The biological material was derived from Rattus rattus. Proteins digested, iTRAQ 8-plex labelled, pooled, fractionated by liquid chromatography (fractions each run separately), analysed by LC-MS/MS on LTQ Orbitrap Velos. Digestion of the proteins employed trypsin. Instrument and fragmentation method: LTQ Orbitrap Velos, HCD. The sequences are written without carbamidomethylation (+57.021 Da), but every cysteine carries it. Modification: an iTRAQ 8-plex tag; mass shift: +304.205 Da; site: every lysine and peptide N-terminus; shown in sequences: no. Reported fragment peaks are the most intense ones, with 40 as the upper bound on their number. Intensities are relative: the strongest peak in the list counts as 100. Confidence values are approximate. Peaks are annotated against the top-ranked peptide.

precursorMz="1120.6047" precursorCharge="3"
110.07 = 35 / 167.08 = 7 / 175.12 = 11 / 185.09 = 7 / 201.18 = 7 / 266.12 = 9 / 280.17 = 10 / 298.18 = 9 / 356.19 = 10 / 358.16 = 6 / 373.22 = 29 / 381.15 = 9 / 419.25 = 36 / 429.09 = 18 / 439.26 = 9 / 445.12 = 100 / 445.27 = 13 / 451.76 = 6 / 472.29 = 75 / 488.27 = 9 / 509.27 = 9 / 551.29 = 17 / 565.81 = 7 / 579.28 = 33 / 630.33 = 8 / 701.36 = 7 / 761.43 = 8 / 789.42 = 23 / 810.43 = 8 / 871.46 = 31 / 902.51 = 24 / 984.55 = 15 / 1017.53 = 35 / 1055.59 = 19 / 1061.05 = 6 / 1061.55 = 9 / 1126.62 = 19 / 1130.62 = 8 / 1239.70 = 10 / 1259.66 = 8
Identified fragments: 175.12 is y1; 373.22 is y3; 472.29 is y4; 701.36 is y6; 871.46 is y8; 984.55 is y9; 1055.59 is y10; 1126.62 is y11; 1239.70 is y12; 810.43 is y15++; 419.25 is b1; 579.28 is b2; 789.42 is b4; 902.51 is b5; 1017.53 is b6; 1130.62 is b7; 1259.66 is b8; 1061.05 is b16++; 356.19 is y3-NH3; 551.29 is a2; 761.43 is a4; 167.08 is int PS-H2O; 185.09 is int PS; 266.12 is int HQ; 280.17 is int PSL-H2O; 298.18 is int PSL; 358.16 is int DLE; 381.15 is int HQD; 439.26 is int PLID; 110.07 is immonium H; 1061.55 is b16++ iso1
Plausible peptides:
1. NCPLIDLEAPSLLHQDLAALGINDVPTR - almost certain
Modified residues: only the fixed ones | Formula: C140[13C]7H243N40[15N]O46S | Precursor mass error: +1.8 ppm | Cleavages seen: 17 of 27 | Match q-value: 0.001 | Observed mass: 3358.792 Da